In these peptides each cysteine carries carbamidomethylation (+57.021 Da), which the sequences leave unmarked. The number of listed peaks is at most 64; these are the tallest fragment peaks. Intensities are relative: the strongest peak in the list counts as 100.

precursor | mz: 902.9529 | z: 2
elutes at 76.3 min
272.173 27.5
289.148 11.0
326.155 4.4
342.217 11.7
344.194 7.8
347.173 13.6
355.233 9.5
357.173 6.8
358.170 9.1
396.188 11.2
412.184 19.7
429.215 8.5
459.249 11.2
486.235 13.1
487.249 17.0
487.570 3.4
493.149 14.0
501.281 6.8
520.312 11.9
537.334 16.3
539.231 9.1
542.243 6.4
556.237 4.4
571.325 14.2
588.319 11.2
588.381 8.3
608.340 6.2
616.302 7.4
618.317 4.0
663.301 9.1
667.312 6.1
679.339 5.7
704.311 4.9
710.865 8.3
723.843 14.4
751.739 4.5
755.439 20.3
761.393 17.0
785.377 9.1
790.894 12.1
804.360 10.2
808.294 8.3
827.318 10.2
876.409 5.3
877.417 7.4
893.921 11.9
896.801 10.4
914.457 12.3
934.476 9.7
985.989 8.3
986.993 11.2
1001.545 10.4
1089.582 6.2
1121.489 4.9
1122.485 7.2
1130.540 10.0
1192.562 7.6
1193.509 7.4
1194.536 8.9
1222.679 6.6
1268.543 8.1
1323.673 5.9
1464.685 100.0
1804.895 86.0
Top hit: LNIPVFAM(ox)VDTNSDPR - 0.90
Mods: oxidation on M8
Calculated monoisotopic mass: 1803.8825 Da
Backbone bonds with an ion: 6 of 15
Species: Flavobacterium johnsoniae
Measured neutral mass: 1803.891 Da
Fragment annotation:
272.173 27.5 y2
289.148 11.0 none
326.155 4.4 none
342.217 11.7 none
344.194 7.8 int. PVF
347.173 13.6 none
355.233 9.5 none
357.173 6.8 none
358.170 9.1 none
396.188 11.2 none
412.184 19.7 none
429.215 8.5 none
459.249 11.2 none
486.235 13.1 none
487.249 17.0 none
487.570 3.4 none
493.149 14.0 none
501.281 6.8 none
520.312 11.9 b5-NH3
537.334 16.3 b5
539.231 9.1 none
542.243 6.4 none
556.237 4.4 none
571.325 14.2 none
588.319 11.2 none
588.381 8.3 none
608.340 6.2 none
616.302 7.4 none
618.317 4.0 none
663.301 9.1 none
667.312 6.1 none
679.339 5.7 none
704.311 4.9 none
710.865 8.3 none
723.843 14.4 y13-H2O(2+)
751.739 4.5 none
755.439 20.3 b7
761.393 17.0 none
785.377 9.1 none
790.894 12.1 none
804.360 10.2 y7
808.294 8.3 none
827.318 10.2 none
876.409 5.3 none
877.417 7.4 none
893.921 11.9 none
896.801 10.4 none
914.457 12.3 none
934.476 9.7 none
985.989 8.3 none
986.993 11.2 none
1001.545 10.4 b9
1089.582 6.2 none
1121.489 4.9 y10
1122.485 7.2 none
1130.540 10.0 none
1192.562 7.6 none
1193.509 7.4 none
1194.536 8.9 none
1222.679 6.6 none
1268.543 8.1 y11
1323.673 5.9 none
1464.685 100.0 y13
1804.895 86.0 prec

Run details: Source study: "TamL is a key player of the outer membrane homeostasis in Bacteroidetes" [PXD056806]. The sample was prepared from Flavobacterium johnsoniae. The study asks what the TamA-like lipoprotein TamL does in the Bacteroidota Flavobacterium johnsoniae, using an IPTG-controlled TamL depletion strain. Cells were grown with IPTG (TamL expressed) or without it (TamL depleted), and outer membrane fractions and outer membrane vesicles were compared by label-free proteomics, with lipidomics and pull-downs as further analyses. Recorded for this sample: medium: CYE medium. Digestion was done with trypsin. Mass spectrometer used: timsTOF Pro.